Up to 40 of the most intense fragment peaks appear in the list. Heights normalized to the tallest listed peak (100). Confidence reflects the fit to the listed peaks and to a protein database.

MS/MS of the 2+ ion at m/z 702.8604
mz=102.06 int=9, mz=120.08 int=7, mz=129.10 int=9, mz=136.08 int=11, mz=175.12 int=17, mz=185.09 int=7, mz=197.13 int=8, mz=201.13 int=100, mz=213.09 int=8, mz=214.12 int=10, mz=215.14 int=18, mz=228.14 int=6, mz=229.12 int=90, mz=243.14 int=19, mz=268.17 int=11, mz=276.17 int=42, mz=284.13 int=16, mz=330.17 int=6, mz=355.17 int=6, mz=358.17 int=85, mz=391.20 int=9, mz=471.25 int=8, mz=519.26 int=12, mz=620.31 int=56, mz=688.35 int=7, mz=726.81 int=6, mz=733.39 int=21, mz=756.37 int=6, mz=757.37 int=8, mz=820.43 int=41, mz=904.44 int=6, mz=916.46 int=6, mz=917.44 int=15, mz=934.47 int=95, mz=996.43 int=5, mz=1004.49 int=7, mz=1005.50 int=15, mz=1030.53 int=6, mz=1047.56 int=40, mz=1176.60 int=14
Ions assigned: y1 175.12 | y2 276.17 | y3 391.20 | y4 519.26 | y5 620.31 | y6 733.39 | y7 820.43 | y8 934.47 | y9 1047.56 | y10 1176.60 | b2 229.12 | b3 358.17 | b4 471.25 | y8-H2O 916.46 | y8-NH3 917.44 | y9-NH3 1030.53 | a2 201.13 | a3 330.17 | internal IT-H2O 197.13 | internal IT 215.14 | internal IN 228.14 | internal LE 243.14 | immonium E 102.06
Likeliest peptide: DLEINSITQDTR (very strong)
PTMs: none
Precursor error: +12.1 ppm
Bonds covered: 10 of 11
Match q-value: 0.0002
Protein: UDP-N-acetylmuramoyl-L-alanyl-D-glutamate--2,6-diaminopimelate ligase (murE, A0AAW9JXV3)
Protein positions: 22-33
Protein's organism: Carnobacterium maltaromaticum
Precursor neutral mass: 1403.706 Da
Order taken from the database: D1-L2

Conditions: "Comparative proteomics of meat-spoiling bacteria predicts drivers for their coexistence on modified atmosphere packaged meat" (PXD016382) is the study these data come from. Sample details: material: bacterial cells; medium: meat simulation medium; time: exponential growth phase. The digestion used trypsin. Fragment spectra were generated by HCD and measured on Q Exactive HF-X.